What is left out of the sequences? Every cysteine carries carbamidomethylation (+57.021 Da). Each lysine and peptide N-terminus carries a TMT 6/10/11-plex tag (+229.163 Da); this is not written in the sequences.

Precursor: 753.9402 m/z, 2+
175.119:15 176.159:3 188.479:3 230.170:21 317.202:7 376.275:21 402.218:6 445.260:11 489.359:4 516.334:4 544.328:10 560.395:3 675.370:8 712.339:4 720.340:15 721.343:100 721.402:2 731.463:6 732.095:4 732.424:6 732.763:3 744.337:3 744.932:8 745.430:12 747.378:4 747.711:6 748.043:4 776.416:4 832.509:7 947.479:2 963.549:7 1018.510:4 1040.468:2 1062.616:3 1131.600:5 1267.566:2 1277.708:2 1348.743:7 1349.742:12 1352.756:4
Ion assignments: 230.170 intact tag, 376.275 y1, 745.430 precursor-17(2+), 445.260 b2, 544.328 b3, 675.370 b4, 744.932 precursor-18(2+), 317.202 b1, 832.509 y6, 963.549 y7, 731.463 y5, 1131.600 b9, 776.416 b5, 489.359 y2, 516.334 a3, 1018.510 b8, 1062.616 y8, 560.395 y3, 947.479 b7
ID: SQVMTGNAIK 99%
PTMs: only the fixed ones | Molecular formula: C59[13C]8H117N15[15N]2O19S | Calculated monoisotopic mass: 1505.8641 Da | Precursor error: +1.1 ppm | Matched intensity: 42% | Bond coverage: 8 of 9 | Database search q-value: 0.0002 | Measured neutral mass: 1505.866 Da | Order not fixed by the main ion series: G6-N7

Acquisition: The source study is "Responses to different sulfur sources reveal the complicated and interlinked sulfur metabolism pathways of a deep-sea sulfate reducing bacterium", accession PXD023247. Sample origin: Oceanidesulfovibrio marinus. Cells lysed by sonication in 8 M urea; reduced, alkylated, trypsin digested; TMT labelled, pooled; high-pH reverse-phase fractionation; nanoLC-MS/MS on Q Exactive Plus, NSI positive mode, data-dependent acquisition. Recorded for this sample: run type: fraction series; strain: CS1; material: cells. The sample was digested using trypsin. The measurements used Q Exactive Plus as the mass spectrometer and HCD for fragmentation.